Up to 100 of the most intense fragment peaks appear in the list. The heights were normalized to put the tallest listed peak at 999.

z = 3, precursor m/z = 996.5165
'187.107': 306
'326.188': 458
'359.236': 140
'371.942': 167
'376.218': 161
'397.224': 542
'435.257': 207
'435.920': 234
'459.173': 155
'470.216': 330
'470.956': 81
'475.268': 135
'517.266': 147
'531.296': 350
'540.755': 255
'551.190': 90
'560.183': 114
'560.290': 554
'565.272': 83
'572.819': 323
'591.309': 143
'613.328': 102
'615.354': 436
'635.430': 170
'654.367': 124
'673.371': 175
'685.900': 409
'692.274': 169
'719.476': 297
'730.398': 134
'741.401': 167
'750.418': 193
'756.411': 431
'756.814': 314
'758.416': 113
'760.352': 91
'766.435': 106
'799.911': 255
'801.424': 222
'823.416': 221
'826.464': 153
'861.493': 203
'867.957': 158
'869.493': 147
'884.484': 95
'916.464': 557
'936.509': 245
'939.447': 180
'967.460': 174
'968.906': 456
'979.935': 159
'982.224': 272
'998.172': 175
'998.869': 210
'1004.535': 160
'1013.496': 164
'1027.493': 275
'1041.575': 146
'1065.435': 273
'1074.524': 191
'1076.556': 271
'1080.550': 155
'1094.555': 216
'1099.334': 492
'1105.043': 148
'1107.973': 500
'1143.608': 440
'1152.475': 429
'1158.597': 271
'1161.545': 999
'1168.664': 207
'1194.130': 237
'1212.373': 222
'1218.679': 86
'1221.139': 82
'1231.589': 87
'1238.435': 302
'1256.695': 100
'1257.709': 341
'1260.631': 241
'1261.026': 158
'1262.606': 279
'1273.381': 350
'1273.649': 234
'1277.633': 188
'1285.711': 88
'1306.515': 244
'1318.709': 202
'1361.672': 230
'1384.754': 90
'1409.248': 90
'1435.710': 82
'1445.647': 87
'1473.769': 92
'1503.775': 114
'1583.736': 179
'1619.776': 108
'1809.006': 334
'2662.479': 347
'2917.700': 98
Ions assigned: {"b2": 326.188, "y3": 359.236, "b3": 397.224, "b4": 560.290, "y5": 615.354, "b5": 673.371, "y6": 730.398, "b6-H2O": 756.411, "y7": 801.424, "b7-H2O": 869.493, "y8": 916.464, "y10": 1074.524, "b9": 1143.608, "y11": 1161.545, "b10": 1256.695, "y12": 1260.631, "y13": 1361.672, "b15-H2O": 1809.006}
Possible sequences: {"(+26)-LWAYLTIQQLLEQTVSASDADQQALR": "90%"}
PTMs: an acetaldehyde adduct on the N-terminus
Theoretical neutral mass: 2986.5400 Da
Matched intensity: 28%
Backbone bonds with an ion: 15 of 25
Taxon: Homo sapiens

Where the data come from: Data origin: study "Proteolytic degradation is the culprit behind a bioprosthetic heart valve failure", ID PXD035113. Origin (species): Homo sapiens. Digestion of the proteins employed trypsin. Analysis was carried out on maXis.